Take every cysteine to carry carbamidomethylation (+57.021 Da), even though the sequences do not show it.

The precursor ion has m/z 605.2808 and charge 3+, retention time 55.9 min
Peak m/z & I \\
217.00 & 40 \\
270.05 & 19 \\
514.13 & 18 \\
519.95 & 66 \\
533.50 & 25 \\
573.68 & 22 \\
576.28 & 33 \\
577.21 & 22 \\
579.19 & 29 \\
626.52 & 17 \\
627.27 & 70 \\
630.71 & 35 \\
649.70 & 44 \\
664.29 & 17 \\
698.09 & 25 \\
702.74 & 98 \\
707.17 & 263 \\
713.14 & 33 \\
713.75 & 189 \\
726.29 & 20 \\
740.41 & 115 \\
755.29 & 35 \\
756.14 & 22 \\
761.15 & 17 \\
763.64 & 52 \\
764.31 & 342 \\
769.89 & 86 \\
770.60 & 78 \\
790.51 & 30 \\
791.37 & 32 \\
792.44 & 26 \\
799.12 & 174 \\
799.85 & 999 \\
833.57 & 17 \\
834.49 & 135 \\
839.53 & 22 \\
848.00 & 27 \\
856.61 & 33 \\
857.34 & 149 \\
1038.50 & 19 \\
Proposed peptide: TDANCTIFVKKN(+0.98)GSEE (confidence 90%)
Mass error: +0.3 ppm
Intensity explained: 57%
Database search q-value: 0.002
Species: Schizosaccharomyces pombe
Observed mass: 1812.821 Da
Assigned peaks:
664.29  y6
1038.50  y9
519.95  y9++
707.17  y12++
764.31  y13++
799.85  y14++
533.50  y14+++
857.34  y15++
217.00  b2
790.51  y14-H2O++
848.00  y15-H2O++

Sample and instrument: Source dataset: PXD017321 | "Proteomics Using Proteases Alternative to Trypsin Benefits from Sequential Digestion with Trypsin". The specimen is from Schizosaccharomyces pombe OY26. Experimental condition: strain: oy26; material: whole cell lysate; extract: in-gel digest with GluC. The digest was prepared with Glu-C. Instrument: LTQ Orbitrap Elite (fragmentation by CID). Fragment masses are of low resolution, good to about 0.5 m/z.